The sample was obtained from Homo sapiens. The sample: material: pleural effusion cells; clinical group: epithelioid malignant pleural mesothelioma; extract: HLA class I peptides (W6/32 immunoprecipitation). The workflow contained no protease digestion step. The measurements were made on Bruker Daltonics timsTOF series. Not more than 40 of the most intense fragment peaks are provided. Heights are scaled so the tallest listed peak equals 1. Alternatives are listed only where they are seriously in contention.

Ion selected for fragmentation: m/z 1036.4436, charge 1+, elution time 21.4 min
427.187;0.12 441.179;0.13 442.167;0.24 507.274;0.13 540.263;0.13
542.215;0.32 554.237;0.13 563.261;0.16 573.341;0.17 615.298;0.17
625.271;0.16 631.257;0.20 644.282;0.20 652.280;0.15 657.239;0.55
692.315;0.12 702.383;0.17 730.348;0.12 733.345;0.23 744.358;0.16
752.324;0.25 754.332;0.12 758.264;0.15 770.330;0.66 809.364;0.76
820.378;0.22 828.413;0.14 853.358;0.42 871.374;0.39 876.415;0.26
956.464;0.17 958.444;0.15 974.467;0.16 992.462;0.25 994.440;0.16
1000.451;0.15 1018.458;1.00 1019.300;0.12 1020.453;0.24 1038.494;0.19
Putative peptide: SESHTDLTF (99%)
Modified residues: none
Formula: C44H65N11O18
Monoisotopic mass: 1035.4509 Da
Mass error: -14.1 ppm
Backbone bonds with an ion: 7 of 8
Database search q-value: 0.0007
Order taken from the database: S1-E2
Peaks accounted for:
| m/z | ion |
|---|---|
| 441.179 | b4 |
| 542.215 | b5 |
| 657.239 | b6 |
| 733.345 | y6 |
| 752.324 | b7-H2O |
| 770.330 | b7 |
| 820.378 | y7 |
| 853.358 | b8-H2O |
| 871.374 | b8 |
| 1018.458 | precursor-H2O |